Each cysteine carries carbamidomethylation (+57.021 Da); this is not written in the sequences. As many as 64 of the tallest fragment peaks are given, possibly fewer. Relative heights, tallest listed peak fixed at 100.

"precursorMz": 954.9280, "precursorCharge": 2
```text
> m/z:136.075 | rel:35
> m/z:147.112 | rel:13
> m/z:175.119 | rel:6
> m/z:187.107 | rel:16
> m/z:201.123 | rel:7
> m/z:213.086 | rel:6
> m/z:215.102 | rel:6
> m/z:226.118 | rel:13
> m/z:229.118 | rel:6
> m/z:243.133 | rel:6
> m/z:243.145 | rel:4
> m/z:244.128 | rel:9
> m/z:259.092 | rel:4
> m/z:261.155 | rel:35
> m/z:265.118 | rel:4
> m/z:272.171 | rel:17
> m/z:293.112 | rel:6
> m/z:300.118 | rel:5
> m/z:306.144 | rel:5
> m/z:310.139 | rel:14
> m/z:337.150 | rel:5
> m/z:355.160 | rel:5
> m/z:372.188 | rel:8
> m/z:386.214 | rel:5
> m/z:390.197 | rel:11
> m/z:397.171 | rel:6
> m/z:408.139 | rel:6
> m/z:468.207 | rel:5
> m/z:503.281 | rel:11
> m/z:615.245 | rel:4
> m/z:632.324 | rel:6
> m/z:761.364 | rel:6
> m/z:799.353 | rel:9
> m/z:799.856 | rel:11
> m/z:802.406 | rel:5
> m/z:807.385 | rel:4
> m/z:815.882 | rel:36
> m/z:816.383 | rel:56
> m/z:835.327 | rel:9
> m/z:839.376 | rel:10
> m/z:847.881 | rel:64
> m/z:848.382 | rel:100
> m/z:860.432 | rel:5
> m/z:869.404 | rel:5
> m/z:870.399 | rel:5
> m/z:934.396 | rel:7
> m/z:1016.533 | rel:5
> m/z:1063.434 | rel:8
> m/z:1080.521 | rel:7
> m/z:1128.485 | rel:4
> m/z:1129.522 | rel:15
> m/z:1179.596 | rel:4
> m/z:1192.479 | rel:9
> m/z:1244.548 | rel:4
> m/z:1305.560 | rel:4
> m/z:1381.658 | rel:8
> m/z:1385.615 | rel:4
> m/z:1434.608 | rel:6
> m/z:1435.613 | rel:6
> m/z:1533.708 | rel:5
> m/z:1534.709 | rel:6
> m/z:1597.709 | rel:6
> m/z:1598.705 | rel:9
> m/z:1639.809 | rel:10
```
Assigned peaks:
y1	147.112
y2	261.155
y3	390.197
y4	503.281
y5	632.324
y6	761.364
y7	860.432
y9	1080.521
y12	1385.615
y14	1597.709
y14^2+	799.353
y15^2+	847.881
b2	215.102
y2-H2O	243.145
y2-NH3	244.128
y3-H2O	372.188
y14-CH4SO	1533.708
y15-CH4SO^2+	815.882
a2	187.107
internal-PDS	300.118
internal-PPD	310.139
internal-PPDS	397.171
internal-PPDSA	468.207
internal-PPDSAM[Oxidation]	615.245
Y immonium	136.075
y14^2+ M+1	799.856
y15-CH4SO^2+ M+1	816.383
y15^2+ M+1	848.382
y14-CH4SO M+1	1534.709
y14 M+1	1598.705
Candidates:
#1 DVPPDSAM[Oxidation]GYVEELENK: 0.99
Modified residues: oxidation on M8
Molecular formula: C81H125N19O32S
Calculated mass: 1907.8459 Da
Precursor mass error: -2.3 ppm
Matched intensity: 69%
Cleavages seen: 11 of 16
Protein match: 2,3-bisphosphoglycerate-independent phosphoglycerate mutase (gpmI, A3DBQ2)
Location: 154-170
Taxon: Acetivibrio thermocellus
Measured neutral mass: 1907.841 Da

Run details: Sample conditions: organism: SEM1b microbial consortium (Ruminiclostridium thermocellum, Coprothermobacter proteolyticus, Methanothermobacter thermautotrophicus and others); material: cells from culture; medium: spruce cellulose medium; time: 18 h. Proteins were cut into peptides with trypsin. Tandem mass spectra were obtained on Q Exactive by means of HCD fragmentation.